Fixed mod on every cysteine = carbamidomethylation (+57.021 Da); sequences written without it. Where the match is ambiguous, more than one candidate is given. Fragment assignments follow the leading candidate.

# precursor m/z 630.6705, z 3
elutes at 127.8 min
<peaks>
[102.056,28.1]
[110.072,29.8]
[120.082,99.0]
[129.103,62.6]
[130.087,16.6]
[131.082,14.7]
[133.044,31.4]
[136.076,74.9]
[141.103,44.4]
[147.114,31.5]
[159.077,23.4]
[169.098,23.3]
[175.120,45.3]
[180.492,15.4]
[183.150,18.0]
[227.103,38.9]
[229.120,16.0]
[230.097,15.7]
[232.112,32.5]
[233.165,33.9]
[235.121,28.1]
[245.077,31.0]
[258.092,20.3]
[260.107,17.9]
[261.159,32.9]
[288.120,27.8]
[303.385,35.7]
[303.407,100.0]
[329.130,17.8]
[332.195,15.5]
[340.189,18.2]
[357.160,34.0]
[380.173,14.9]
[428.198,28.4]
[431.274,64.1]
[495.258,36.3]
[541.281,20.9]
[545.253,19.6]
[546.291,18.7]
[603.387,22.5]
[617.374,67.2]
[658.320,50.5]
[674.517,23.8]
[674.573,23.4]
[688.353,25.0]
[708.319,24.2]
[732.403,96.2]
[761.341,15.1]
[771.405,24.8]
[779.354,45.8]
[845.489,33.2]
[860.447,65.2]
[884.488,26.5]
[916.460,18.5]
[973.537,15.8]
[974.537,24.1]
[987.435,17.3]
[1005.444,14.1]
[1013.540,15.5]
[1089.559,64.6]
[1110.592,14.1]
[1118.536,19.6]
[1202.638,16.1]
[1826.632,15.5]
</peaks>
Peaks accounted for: Imm-F (120.082) | y7 (732.403) | y6 (617.374) | y10 (1089.559) | y4 (431.274) | y1 (175.120) | a2 (141.103) | int. PCV (357.160) | y8 (845.489) | Imm-C(cam) (133.044) | b4 (428.198) | Imm-E (102.056) | b6 (688.353) | y9 (974.537) | b2 (169.098) | b5 (541.281) | b8 (916.460) | b3 (329.130) | y11 (1202.638)
Sequence: APCVIFIDEIDSVGAKR (prob. 0.99)
Calculated monoisotopic mass: 1888.9717 Da
Precursor error: +9.5 ppm
Matched intensity: 38%
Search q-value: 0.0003
Neutral mass: 1888.990 Da
Another precursor seems to contribute: HPYFYAPELLYYANK/3 at m/z 630.32, with y1 (147.114) | b2 (235.121) | y2 (261.159) | y3 (332.195) | y4 (495.258) | b4 (545.253) | y5 (658.320) | b5 (708.319) | y6 (771.405) | b6 (779.354) | y7 (884.488) | y8 (1013.540) | y9 (1110.592) | b9 (1118.536)

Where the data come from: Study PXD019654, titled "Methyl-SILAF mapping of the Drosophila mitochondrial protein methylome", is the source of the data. Species: Drosophila melanogaster. The proteins underwent trypsin digestion. The peptide ions were fragmented by HCD.